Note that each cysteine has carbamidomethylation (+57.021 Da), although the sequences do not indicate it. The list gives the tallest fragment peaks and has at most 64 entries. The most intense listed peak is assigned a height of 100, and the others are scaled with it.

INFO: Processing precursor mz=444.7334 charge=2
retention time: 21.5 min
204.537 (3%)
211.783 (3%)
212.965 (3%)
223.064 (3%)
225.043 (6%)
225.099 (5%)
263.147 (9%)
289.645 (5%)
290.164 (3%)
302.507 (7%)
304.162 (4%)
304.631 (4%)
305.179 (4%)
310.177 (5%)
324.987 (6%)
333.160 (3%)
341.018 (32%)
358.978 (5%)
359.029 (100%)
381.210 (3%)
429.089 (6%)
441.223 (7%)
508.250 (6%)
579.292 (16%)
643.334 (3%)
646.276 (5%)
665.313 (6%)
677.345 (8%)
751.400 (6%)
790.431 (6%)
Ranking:
#1 HGLAEAYK (confidence 90%)
Chemical formula: C40H61N11O12
Calculated mass: 887.4501 Da
Error: +2.4 ppm
Matched intensity: 17%
Protein match: Semaphorin-6D (SEMA6D, Q8NFY4)
Observed mass: 887.452 Da
Fragment annotation:
204.537 (3%) (?)
211.783 (3%) (?)
212.965 (3%) (?)
223.064 (3%) (?)
225.043 (6%) (?)
225.099 (5%) (?)
263.147 (9%) (?)
289.645 (5%) (?)
290.164 (3%) (b(3)-H2O)
302.507 (7%) (?)
304.162 (4%) (?)
304.631 (4%) (?)
305.179 (4%) (?)
310.177 (5%) (y(2))
324.987 (6%) (?)
333.160 (3%) (?)
341.018 (32%) (?)
358.978 (5%) (?)
359.029 (100%) (?)
381.210 (3%) (y(3))
429.089 (6%) (?)
441.223 (7%) (?)
508.250 (6%) (b(5))
579.292 (16%) (b(6))
643.334 (3%) (?)
646.276 (5%) (?)
665.313 (6%) (?)
677.345 (8%) (y(6)-NH3)
751.400 (6%) (y(7))
790.431 (6%) (?)

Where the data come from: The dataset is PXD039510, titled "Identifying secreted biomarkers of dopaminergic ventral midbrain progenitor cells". Derived from Homo sapiens. Experimental condition: method: label-free LC-MS/MS, Q Exactive HF-X. The proteins had been digested by trypsin. Frag. method: HCD.